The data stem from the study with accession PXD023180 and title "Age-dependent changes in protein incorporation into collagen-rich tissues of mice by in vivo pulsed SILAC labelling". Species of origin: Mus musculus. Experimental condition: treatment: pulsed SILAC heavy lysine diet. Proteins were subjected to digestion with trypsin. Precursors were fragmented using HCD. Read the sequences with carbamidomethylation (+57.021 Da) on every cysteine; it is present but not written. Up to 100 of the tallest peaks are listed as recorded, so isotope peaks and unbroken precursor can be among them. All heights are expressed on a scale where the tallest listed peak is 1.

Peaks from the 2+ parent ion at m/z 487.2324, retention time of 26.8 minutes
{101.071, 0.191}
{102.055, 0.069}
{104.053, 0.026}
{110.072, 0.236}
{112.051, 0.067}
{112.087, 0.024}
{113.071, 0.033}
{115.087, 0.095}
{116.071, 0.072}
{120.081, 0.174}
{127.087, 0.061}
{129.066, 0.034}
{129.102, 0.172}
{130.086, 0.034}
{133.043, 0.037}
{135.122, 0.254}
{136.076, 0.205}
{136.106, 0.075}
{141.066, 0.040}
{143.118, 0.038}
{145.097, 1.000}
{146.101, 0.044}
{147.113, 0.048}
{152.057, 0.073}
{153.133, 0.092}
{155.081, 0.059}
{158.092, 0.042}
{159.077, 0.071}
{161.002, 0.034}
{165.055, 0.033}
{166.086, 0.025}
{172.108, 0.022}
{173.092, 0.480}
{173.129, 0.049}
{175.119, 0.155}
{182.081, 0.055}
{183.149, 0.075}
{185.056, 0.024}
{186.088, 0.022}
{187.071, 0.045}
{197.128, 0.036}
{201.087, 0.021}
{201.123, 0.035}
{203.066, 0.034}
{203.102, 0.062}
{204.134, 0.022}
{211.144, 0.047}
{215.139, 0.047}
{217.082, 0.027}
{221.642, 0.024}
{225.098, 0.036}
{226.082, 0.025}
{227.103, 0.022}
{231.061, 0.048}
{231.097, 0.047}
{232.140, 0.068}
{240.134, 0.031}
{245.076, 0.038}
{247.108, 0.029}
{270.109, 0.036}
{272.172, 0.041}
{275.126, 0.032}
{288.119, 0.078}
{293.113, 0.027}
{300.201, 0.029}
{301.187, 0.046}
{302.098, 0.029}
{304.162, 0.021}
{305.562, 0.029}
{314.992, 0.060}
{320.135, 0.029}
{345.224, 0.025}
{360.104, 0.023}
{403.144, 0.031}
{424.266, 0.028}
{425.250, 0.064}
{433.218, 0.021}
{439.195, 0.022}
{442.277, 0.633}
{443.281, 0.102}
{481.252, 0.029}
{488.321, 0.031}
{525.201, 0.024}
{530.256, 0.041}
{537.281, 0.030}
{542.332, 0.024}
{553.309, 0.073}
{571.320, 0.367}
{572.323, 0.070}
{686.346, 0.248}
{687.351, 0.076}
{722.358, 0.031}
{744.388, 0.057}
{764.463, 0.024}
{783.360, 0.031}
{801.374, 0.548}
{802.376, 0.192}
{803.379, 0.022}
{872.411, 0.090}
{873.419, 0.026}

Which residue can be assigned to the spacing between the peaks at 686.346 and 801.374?
It works out to 115.028, which fits aspartate (D) (residue mass 115.027).

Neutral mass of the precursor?
Using (m/z − 1.00728) × 2, the mass is 972.450 Da.

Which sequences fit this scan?
TADDEPLGR (very strong)

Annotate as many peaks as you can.
a2 (145.097) | y4 (442.277) | y7 (801.374) | b2 (173.092) | y5 (571.320) | y6 (686.346) | y7 iso1 (802.376) | y1 (175.119) | y4 iso1 (443.281) | y8 (872.411) | b3 (288.119) | y6 iso1 (687.351) | internal PL-CO (183.149) | y5-H2O (553.309) | internal AD-CO (159.077) | y5 iso1 (572.323) | immonium E (102.055) | y2 (232.140) | y4-NH3 (425.250) | b2-H2O (155.081) | internal DD (231.061) | internal PL (211.144) | internal AD (187.071) | a2 iso1 (146.101) | y1-NH3 (158.092) | internal DE (245.076) | b3-H2O (270.109) | internal DD-CO (203.066) | y7-H2O (783.360) | b4 (403.144) | internal ADD (302.098) | y4-H2O (424.266) | internal DE-CO (217.082) | y8 iso1 (873.419) | y3 (345.224) | y4(2+) (221.642) | immonium R-NH3 (112.087) | internal DDE (360.104) | y7 iso2 (803.379) | internal EP (227.103)

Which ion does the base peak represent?
The ion a2 gives the peak at m/z 145.097; it corresponds to the first 2 residues (TA), charge 1+, minus CO.

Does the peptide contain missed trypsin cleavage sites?
The peptide contains none.

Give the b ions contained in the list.
b2, b3 and b4.